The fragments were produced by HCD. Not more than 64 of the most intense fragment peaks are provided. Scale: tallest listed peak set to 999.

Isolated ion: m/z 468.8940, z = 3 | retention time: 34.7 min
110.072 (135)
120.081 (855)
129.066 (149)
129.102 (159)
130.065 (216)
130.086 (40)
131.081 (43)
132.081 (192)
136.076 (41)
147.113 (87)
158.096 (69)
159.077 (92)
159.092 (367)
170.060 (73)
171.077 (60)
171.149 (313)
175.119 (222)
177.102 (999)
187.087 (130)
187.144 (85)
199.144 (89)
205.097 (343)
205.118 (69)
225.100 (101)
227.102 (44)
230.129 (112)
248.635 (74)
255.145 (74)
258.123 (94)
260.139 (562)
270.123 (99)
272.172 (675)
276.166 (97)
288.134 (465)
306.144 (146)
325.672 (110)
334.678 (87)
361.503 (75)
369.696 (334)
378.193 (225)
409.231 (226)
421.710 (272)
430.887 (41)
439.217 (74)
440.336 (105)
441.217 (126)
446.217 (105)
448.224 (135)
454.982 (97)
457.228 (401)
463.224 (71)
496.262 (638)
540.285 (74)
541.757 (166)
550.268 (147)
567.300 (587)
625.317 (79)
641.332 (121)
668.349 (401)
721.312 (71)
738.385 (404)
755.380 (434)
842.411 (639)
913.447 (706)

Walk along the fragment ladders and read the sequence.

For the precursor at m/z 468.8940 in charge state 3+, the neutral mass is 1403.660 Da.

From a start of water plus a proton (19.018), the y ions read from the C-terminal end:
y1 175.119: +156.101 = R
y2 272.172: +97.053 = P
y3 409.231: +137.059 = H
y4 496.262: +87.031 = S
y5 567.300: +71.038 = A
y6 668.349: +101.049 = T
y7 755.380: +87.031 = S
y8 842.411: +87.031 = S
y9 913.447: +71.036 = A
End of the y ladder to MH+: 491.22 = a stretch of undetermined residues

b ions: N-terminus first, starting mass one proton (1.007):
b2 205.097: +204.090 = tentatively F + G, order unknown
b3 306.144: +101.047 = T

The complement of y 913.447 lies 186.08 from b 306.144: W

These singly charged ions give only part of the sequence: (204.090 Da)TWASSTASHPR.

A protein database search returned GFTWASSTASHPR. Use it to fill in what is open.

Gap 204.090 -> GF (204.090)
The whole peptide comes to 1403.658 Da, against 1403.660 measured.

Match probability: 99%
Ions assigned: 110.072 [imm(H)], 120.081 [imm(F)], 131.081 [int. AS-CO], 159.077 [int. AS], 159.092 [imm(W)], 175.119 [y1], 177.102 [a2], 187.087 [b2-H2O], 205.097 [b2], 205.118 [y3++], 225.100 [int. SH], 230.129 [int. WA-CO], 248.635 [y4++], 255.145 [y2-NH3], 258.123 [int. WA], 272.172 [y2], 288.134 [b3-H2O], 306.144 [b3], 325.672 [y6-H2O++], 334.678 [y6++], 378.193 [y7++], 409.231 [y3], 421.710 [y8++], 448.224 [y9-H2O++], 457.228 [y9++], 496.262 [y4], 541.757 [y10-NH3++], 550.268 [y10++], 567.300 [y5], 668.349 [y6], 755.380 [y7], 842.411 [y8], 913.447 [y9]